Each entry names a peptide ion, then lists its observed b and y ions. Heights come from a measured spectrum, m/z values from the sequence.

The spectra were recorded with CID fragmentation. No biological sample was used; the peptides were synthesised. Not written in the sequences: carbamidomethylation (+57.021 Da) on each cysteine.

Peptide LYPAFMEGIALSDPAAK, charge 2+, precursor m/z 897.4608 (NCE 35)
759.387|100 [y15++],
772.420|19 [y8],
588.299|13 [y6],
701.383|12 [y7],
386.240|12 [y4],
942.525|12 [y10],
1022.502|10 [b9],
1206.623|9 [b11],
1071.568|8 [y11],
501.267|8 [y5],
1093.539|7 [b10],
1202.609|7 [y12],
1293.655|6 [b12],
1517.767|5 [y15],
852.396|5 [b7],
1349.677|4 [y13],
1408.682|4 [b13],
723.353|4 [b6],
885.504|3 [y9],
592.313|2 [b5],
840.919|2 [y16++],
1647.809|2 [b16],
909.417|1 [b8],
1420.714|1 [y14],
445.245|1 [b4],
277.155|1 [b2],
675.342|1 [y13++],
1576.772|1 [b15],
289.187|1 [y3],
374.207|1 [b3],
1505.734|1 [b14],
443.256|1 [y9++],
536.288|1 [y11++]

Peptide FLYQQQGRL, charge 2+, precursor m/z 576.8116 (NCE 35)
446.735|100 [y7++],
892.464|97 [y7],
511.264|69 [b8++],
601.342|61 [y5],
729.400|51 [y6],
261.160|35 [b2],
473.283|33 [y4],
345.224|31 [y3],
503.277|28 [y8++],
680.340|13 [b5],
424.223|13 [b3],
552.282|13 [b4],
808.399|11 [b6],
288.203|6 [y2],
865.420|3 [b7],
365.204|3 [y6++],
1005.548|2 [y8],
1021.521|1 [b8],
301.174|1 [y5++],
237.145|1 [y4++]

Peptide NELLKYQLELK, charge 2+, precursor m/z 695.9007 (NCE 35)
793.445|100 [y6],
921.540|90 [y7],
1034.625|66 [y8],
357.177|63 [b3],
574.358|48 [y9++],
1131.604|42 [b9],
1147.708|23 [y9],
244.093|22 [b2],
260.197|21 [y2],
630.382|20 [y5],
1244.688|19 [b10],
638.879|13 [y10++],
470.261|13 [b4],
502.324|12 [y4],
761.419|10 [b6],
1002.562|10 [b8],
889.478|10 [b7],
461.274|7 [y7++],
389.239|5 [y3],
517.816|4 [y8++],
566.306|2 [b9++],
598.356|2 [b5],
622.848|1 [b10++],
501.785|1 [b8++],
445.243|1 [b7++],
1276.751|1 [y10],
397.226|1 [y6++],
381.213|1 [b6++]

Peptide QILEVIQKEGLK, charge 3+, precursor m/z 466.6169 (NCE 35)
457.787|100 [y8++],
702.414|20 [y6],
574.356|13 [y5],
446.261|9 [y4],
626.369|9 [b11++],
317.218|8 [y3],
635.392|5 [y11++],
242.150|4 [b2],
815.499|3 [y7],
147.113|3 [y1],
569.827|2 [b10++],
583.345|1 [b5],
578.850|1 [y10++],
484.277|1 [b4],
541.316|1 [b9++],
260.197|1 [y2],
914.567|1 [y8],
824.488|1 [b7],
130.602|1 [y2++],
696.429|1 [b6],
223.634|1 [y4++],
476.795|1 [b8++],
159.113|1 [y3++],
952.583|1 [b8],
1138.647|1 [b10],
1043.609|1 [y9],
1081.625|1 [b9]

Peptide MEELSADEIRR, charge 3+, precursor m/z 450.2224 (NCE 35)
544.788|100 [y9++],
609.310|64 [y10++],
480.267|18 [y8++],
261.090|14 [b2],
423.725|14 [y7++],
444.304|10 [y3],
390.133|3 [b3],
287.177|3 [y4++],
380.209|2 [y6++],
503.217|2 [b4],
344.690|2 [y5++],
222.656|1 [y3++],
175.119|1 [y1],
573.347|1 [y4],
688.374|1 [y5],
166.114|1 [y2++],
776.313|1 [b7],
331.220|1 [y2],
587.774|1 [b10++],
661.286|1 [b6],
905.356|1 [b8],
590.249|1 [b5],
759.411|1 [y6]

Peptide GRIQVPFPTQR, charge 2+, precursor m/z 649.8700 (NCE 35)
745.399|100 [y6],
798.462|48 [b7],
554.341|30 [b5],
1085.610|21 [y9],
1124.621|17 [b10],
844.468|16 [y7],
501.278|14 [y4],
455.272|10 [b4],
972.526|9 [y8],
621.359|7 [y10++],
996.562|7 [b9],
327.214|7 [b3],
214.130|5 [b2],
303.178|3 [y2],
404.225|2 [y3],
326.200|2 [b6++],
399.735|1 [b7++],
373.203|1 [y6++],
543.309|1 [y9++],
448.261|1 [b8++],
895.515|1 [b8],
486.767|1 [y8++],
562.814|1 [b10++],
651.394|1 [b6]

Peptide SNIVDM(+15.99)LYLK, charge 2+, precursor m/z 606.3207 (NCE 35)
897.475|100 [y7],
798.407|82 [y6],
315.166|37 [b3],
202.082|32 [b2],
1010.559|27 [y8],
414.235|18 [b4],
683.380|13 [y5],
1065.529|13 [b9],
423.260|13 [y3],
505.783|12 [y8++],
952.444|10 [b8],
260.197|9 [y2],
789.381|7 [b7],
536.344|6 [y4],
529.262|6 [b5],
676.297|3 [b6],
562.805|1 [y9++],
449.241|1 [y7++],
1124.602|1 [y9],
342.193|1 [y5++]

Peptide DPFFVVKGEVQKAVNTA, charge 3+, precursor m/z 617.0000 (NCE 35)
745.422|100 [y14++],
671.888|97 [y13++],
818.956|54 [y15++],
772.927|44 [b14++],
572.820|40 [y11++],
829.949|38 [b15++],
830.473|38 [y8],
360.155|33 [b3],
507.224|32 [b4],
880.473|24 [b16++],
606.292|22 [b5],
559.798|13 [b10++],
510.263|13 [b9++],
705.361|12 [b6],
723.393|11 [b13++],
731.405|10 [y7],
603.346|7 [y6],
1019.520|6 [b9],
687.874|6 [b12++],
1016.537|5 [y10],
622.354|4 [y12++],
833.456|4 [b7],
213.087|4 [b2],
305.146|4 [y3],
415.740|4 [y8++],
1118.588|3 [b10],
480.261|3 [y9++],
191.103|3 [y2],
475.251|2 [y5],
417.231|2 [b7++],
1246.647|2 [b11],
890.477|2 [b8],
366.206|1 [y7++],
404.214|1 [y4],
959.516|1 [y9],
867.483|1 [y16++],
1144.632|1 [y11],
445.742|1 [b8++],
302.177|1 [y6++],
1243.700|1 [y12],
1544.847|1 [b14]

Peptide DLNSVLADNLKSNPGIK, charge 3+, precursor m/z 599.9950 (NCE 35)
785.433|100 [y15++],
635.362|94 [y12++],
635.836|94 [b12++],
728.412|23 [y14++],
578.820|22 [y11++],
684.896|20 [y13++],
529.262|14 [b5],
543.301|9 [y10++],
229.118|6 [b2],
430.193|5 [b4],
343.161|5 [b3],
642.346|4 [b6],
485.788|3 [y9++],
713.383|3 [b7],
414.271|2 [y4],
615.346|1 [y6],
769.894|1 [b15++],
592.320|1 [b11++],
826.436|1 [b16++],
828.410|1 [b8],
260.197|1 [y2],
372.224|1 [y7++],
741.383|1 [b14++],
1055.537|1 [b10],
856.525|1 [y8],
308.177|1 [y6++],
743.441|1 [y7],
317.218|1 [y3],
1156.632|1 [y11],
942.453|1 [b9]

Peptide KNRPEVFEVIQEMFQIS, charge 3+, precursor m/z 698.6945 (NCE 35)
938.475|100 [b15++],
670.870|35 [b11++],
800.911|19 [b13++],
995.487|15 [y8],
874.445|13 [b14++],
606.840|10 [b10++],
995.017|7 [b16++],
550.298|6 [b9++],
735.391|6 [b12++],
926.469|5 [y15++],
882.403|5 [y7],
625.301|4 [y5],
625.342|4 [b5],
983.491|3 [y16++],
219.134|3 [y2],
500.764|2 [b8++],
494.261|2 [y4],
754.344|2 [y6],
243.145|2 [b2],
1000.521|2 [b8],
347.193|2 [y3],
871.478|2 [b7],
1094.555|1 [y9],
496.299|1 [b4],
436.243|1 [b7++],
362.709|1 [b6++],
724.410|1 [b6],
399.246|1 [b3],
313.174|1 [b5++],
1099.589|1 [b9],
1223.598|1 [y10],
1212.674|1 [b10],
1370.666|1 [y11],
200.127|1 [b3++]

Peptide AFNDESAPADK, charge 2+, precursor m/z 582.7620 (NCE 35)
430.230|100 [y4],
946.411|55 [y9],
717.341|34 [y7],
735.294|30 [b7],
501.267|26 [y5],
832.347|25 [b8],
832.368|25 [y8],
588.299|22 [y6],
473.709|21 [y9++],
219.113|11 [b2],
448.183|11 [b4],
664.257|10 [b6],
547.243|9 [y10++],
333.156|7 [b3],
333.177|7 [y3],
262.140|7 [y2],
1018.411|5 [b10],
903.384|4 [b9],
359.174|3 [y7++],
416.688|1 [y8++],
1093.480|1 [y10],
251.137|1 [y5++],
577.225|1 [b5]